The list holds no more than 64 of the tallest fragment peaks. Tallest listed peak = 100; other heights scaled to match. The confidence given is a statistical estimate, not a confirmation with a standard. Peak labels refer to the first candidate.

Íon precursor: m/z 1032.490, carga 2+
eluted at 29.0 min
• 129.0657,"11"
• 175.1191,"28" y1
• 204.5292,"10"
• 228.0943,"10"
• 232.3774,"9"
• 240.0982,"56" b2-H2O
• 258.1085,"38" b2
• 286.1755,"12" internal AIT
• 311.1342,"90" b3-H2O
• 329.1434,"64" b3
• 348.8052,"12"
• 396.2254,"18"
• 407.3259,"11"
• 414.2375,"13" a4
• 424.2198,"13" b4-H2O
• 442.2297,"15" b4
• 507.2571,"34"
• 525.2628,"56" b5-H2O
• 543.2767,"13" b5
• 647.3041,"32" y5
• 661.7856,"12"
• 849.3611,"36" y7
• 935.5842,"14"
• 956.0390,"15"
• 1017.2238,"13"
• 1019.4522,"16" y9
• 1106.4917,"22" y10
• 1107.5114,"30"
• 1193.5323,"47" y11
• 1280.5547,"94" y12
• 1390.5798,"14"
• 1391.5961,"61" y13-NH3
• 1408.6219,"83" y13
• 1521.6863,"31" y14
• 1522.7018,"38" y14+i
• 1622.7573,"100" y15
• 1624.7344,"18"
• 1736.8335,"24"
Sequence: EQAITIQSSSGLSDEEVDR
Est. probability: 99%
Other possibilities: n/a
Elemental formula: C83H138N24O37 | Share of listed intensity explained: 79% | Backbone bonds with an ion: 12 of 18 | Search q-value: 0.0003 | Observed mass: 2062.965 Da | Order not shown by the fragments: E1-Q2, G11-L12, S13-D14, E15-D18

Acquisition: Proteolytic enzyme: trypsin. Peptides were fragmented with HCD and the spectra were recorded on Q Exactive HF.